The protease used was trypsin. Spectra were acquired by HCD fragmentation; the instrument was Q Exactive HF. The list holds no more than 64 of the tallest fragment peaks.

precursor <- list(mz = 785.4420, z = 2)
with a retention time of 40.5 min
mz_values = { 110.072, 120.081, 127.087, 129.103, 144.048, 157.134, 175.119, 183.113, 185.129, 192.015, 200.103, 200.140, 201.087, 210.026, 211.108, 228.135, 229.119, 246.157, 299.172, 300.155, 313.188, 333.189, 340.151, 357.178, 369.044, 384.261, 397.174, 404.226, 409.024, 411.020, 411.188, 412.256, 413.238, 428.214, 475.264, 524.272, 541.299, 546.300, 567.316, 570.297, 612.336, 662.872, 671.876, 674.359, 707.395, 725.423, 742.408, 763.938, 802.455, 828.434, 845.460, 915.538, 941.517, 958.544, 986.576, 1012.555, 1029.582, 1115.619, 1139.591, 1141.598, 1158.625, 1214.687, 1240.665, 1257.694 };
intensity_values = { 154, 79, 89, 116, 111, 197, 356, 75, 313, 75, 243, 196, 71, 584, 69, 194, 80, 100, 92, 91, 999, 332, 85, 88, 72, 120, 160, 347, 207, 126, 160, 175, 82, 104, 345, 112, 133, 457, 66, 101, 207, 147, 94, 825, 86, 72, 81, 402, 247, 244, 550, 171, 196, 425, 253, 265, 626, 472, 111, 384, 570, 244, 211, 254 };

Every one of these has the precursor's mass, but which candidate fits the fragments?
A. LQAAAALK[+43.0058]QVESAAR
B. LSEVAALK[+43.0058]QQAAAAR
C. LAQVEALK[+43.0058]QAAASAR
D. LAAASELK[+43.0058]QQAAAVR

C

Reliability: strong
Labelled peaks: y1 (175.119), y2 (246.157), y3 (333.189), y4 (404.226), y5 (475.264), y6 (546.300), y7 (674.359), y8 (845.460), y9 (958.544), y10 (1029.582), y11 (1158.625), y12 (1257.694), b2 (185.129), b3 (313.188), b4 (412.256), b5 (541.299), b6 (612.336), b7 (725.423), b13++ (662.872), y8-NH3 (828.434), y9-NH3 (941.517), y10-NH3 (1012.555), y11-NH3 (1141.598), y12-NH3 (1240.665), b5-NH3 (524.272), a2 (157.134), a4 (384.261), internal AQ (200.103), internal QV-CO (200.140), internal EA (201.087), internal VE-H2O (211.108), internal QV (228.135), internal VE (229.119), internal AQV (299.172), internal VEA (300.155), internal QVE (357.178), internal VEAL (413.238), internal AQVE (428.214)